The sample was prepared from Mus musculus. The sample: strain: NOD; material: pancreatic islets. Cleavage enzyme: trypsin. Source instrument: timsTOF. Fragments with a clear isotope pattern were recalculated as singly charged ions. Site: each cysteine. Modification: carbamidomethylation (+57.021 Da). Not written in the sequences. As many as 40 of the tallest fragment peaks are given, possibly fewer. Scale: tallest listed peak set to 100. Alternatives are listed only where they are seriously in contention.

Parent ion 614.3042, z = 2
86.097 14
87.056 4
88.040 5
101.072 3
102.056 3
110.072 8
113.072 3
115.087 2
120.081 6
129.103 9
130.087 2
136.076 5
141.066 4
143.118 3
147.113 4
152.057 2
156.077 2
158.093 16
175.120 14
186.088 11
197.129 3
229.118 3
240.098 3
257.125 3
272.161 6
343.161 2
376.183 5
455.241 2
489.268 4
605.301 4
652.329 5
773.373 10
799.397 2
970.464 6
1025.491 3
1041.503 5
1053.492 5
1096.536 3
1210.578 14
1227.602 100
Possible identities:
1) NPSRPWWER (prob. 0.30)
2) other (prob. 0.70)
Measured neutral mass: 1226.594 Da
Fragment matches: 87.056 is a(1), 102.056 is E immonium, 158.093 is y(1)-NH3, 175.120 is y(1), 455.241 is b(4), 605.301 is parent-H2O 2+, 773.373 is y(5), 1025.491 is a(8), 1053.492 is b(8), 1096.536 is y(8)-NH3, 1227.602 is parent